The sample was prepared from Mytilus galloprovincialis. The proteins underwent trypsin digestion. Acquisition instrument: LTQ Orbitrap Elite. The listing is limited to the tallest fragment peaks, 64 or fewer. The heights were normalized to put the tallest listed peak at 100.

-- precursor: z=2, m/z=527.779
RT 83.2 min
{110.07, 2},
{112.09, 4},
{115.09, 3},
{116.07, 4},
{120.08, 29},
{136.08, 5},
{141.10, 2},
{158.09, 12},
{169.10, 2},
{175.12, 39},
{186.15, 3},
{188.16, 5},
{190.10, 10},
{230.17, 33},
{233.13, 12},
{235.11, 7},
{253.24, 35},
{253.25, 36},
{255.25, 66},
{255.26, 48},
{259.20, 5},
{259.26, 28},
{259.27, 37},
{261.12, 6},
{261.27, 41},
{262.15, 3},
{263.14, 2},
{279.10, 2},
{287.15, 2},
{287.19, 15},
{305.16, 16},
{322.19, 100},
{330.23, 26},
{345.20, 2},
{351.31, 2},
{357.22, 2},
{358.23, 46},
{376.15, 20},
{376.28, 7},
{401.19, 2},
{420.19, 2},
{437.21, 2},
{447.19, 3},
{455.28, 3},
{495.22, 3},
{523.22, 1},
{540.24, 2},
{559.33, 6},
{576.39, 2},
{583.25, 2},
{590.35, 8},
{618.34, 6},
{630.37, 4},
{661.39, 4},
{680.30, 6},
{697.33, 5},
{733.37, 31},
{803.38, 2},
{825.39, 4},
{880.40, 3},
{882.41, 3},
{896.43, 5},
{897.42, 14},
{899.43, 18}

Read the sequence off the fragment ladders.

The precursor, m/z 527.779 with charge state 2+, has neutral mass 1053.543 Da.

y ions, from the C-terminus, starting at water plus a proton (19.018):
y1 175.12: +156.10 = R
y2 322.19: +147.07 = F
y3 437.21: +115.02 = D
y5 697.33: +260.12 = possibly L/I + M(+15.99), or P + Y
End of the y ladder to MH+: 357.22 = possibly Q, or A + G, after taking off the terminal +229.16

The b-ion series, read from the N-terminus, with a start of 1.007 (one proton):
b1 287.19: +286.18 = G with the terminal +229.16
b2 358.23: +71.04 = A
b3 455.28: +97.05 = P
b4 618.34: +163.06 = Y
b5 733.37: +115.03 = D
From the end of the b ladder to the whole peptide (MH+, less water): 303.17 = possibly F + R

Match = (tmt)-GAPYDFR, mass (calc.) = 1053.545 Da.

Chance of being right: 0.99
Explained peaks:
mz,ion
175.12,y1
322.19,y2
437.21,y3
697.33,y5
287.19,b1
358.23,b2
455.28,b3
618.34,b4
733.37,b5
158.09,y1-NH3
305.16,y2-NH3
420.19,y3-NH3
583.25,y4-NH3
680.30,y5-NH3
259.20,a1
330.23,a2
590.35,a4
141.10,internal-AP-CO
169.10,internal-AP
233.13,internal-PY-CO
261.12,internal-PY
279.10,internal-YD
376.15,internal-PYD
447.19,internal-APYD
523.22,internal-PYDF
112.09,immonium R-NH3
120.08,immonium F
136.08,immonium Y
230.17,cleaved tag